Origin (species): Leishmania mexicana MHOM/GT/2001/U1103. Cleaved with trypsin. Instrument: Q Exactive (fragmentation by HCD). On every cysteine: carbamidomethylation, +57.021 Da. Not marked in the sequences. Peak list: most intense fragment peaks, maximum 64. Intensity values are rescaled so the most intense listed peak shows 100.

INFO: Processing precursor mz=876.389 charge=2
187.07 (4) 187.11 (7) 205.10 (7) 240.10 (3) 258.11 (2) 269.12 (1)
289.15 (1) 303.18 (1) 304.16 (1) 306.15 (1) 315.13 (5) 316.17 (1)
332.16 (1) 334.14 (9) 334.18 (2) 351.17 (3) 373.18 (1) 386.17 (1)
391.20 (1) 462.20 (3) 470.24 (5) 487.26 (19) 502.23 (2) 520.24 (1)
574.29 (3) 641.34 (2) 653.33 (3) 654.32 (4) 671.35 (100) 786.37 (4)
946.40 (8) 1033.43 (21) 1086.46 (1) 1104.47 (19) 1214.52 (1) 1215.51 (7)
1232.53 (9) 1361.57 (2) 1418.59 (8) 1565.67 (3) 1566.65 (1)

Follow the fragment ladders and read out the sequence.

Charge 2+ and m/z 876.389 put the neutral mass of the precursor at 1750.763 Da.

In the y series, reading runs from the C-terminus and begins at water plus a proton (19.018):
y2 303.18: +284.16 = maybe Q + R; order not shown
y4 487.26: +184.08 = maybe P + S; order not shown
y5 574.29: +87.03 = S
y6 671.35: +97.06 = P
y7 786.37: +115.02 = D
y8 946.40: +160.03 = C(+57.02)
y9 1033.43: +87.03 = S
y10 1104.47: +71.04 = A
y11 1232.53: +128.06 = Q
y12 1361.57: +129.04 = E
y13 1418.59: +57.02 = G
y14 1565.67: +147.08 = F
Last y ion to MH+: 186.10 = maybe S + V; order not shown

Beginning at a proton (1.007), read the b ions from the N-terminus:
b2 187.11: +186.10 = maybe S + V; order not shown
b3 334.18: +147.07 = F
b4 391.20: +57.02 = G
b5 520.24: +129.04 = E

Reading, N- to C-terminus: [186.10 Da]FGEQASCDPS[184.08 Da][284.16 Da] (unresolved stretches are given as masses).

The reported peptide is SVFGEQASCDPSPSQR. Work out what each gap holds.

Gap 186.10 -> SV (186.100)
Gap 184.08 -> PS (184.085)
Gap 284.16 -> QR (284.160)
Whole peptide: calculated 1750.758 Da, measured 1750.763.

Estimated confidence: firm
Interpreted peaks: 671.35 -> y6, 1033.43 -> y9, 1104.47 -> y10, 487.26 -> y4, 1232.53 -> y11, 334.14 -> internal-FGE, 946.40 -> y8, 1418.59 -> y13, 205.10 -> internal-FG, 1215.51 -> y11-NH3, 187.11 -> b2, 470.24 -> y4-NH3, 315.13 -> internal-GEQ, 654.32 -> y6-NH3, 786.37 -> y7, 187.07 -> internal-GE, 462.20 -> internal-FGEQ, 574.29 -> y5, 240.10 -> internal-EQ-H2O, 1565.67 -> y14, 653.33 -> y6-H2O, 502.23 -> b5-H2O, 1361.57 -> y12, 334.18 -> b3, 258.11 -> internal-EQ, 386.17 -> internal-GEQA, 391.20 -> b4, 1214.52 -> y11-H2O, 1086.46 -> y10-H2O, 316.17 -> b3-H2O, 303.18 -> y2, 520.24 -> b5, 373.18 -> b4-H2O